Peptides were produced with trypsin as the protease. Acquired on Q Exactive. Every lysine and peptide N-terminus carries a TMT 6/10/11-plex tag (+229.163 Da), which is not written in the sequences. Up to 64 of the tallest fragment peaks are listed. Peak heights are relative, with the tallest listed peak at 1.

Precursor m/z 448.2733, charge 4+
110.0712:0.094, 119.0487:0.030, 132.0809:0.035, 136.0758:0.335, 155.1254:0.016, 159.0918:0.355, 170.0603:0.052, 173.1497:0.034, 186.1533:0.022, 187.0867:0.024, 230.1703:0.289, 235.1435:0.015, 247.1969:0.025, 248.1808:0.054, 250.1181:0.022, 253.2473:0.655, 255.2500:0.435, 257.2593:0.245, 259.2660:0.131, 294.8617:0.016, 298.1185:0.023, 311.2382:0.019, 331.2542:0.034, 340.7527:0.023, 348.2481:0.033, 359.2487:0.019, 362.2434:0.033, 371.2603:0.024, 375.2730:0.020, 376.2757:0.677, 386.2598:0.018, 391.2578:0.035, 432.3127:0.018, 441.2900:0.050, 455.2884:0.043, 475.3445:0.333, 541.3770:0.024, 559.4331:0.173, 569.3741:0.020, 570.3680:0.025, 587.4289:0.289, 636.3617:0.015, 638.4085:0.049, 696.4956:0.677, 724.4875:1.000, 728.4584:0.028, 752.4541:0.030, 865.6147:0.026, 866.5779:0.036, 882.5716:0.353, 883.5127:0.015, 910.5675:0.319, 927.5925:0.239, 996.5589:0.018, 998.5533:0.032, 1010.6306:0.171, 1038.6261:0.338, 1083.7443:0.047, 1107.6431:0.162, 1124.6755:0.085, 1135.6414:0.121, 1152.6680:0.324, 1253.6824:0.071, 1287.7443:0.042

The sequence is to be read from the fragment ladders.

Precursor m/z 448.2733, charge 4+, neutral mass 1789.064 Da.

y ladder, read from the C-terminal end, beginning with water plus a proton (19.018):
y1 376.2757: +357.2579 = K(+229.16)
y2 475.3445: +99.0688 = V
y3 638.4085: +163.0640 = Y
y4 752.4541: +114.0456 = N
Gap between the last y ion and the whole peptide (MH+): 1037.62 = a stretch of undetermined residues

Here is the b series, read from the N-terminus and starting from a proton (1.007):
b1 587.4289: +586.4216 = K(+229.16) with the terminal +229.16
b2 724.4875: +137.0586 = H
b3 910.5675: +186.0800 = W
b4 1038.6261: +128.0586 = Q
b5 1152.6680: +114.0419 = N
From the final b ion to the whole peptide (MH+ minus water): 619.39 = a stretch of undetermined residues

Matched to KHWQNYVK, 1789.061 Da calc.

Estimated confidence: 99%
Identified fragments: y1 = 376.2757, y2 = 475.3445, y3 = 638.4085, y4 = 752.4541, b1 = 587.4289, b2 = 724.4875, b3 = 910.5675, b4 = 1038.6261, b5 = 1152.6680, y1-NH3 = 359.2487, b5-NH3 = 1135.6414, a1 = 559.4331, a2 = 696.4956, a3 = 882.5716, a4 = 1010.6306, a5 = 1124.6755, H immonium = 110.0712, Y immonium = 136.0758, W immonium = 159.0918, intact tag = 230.1703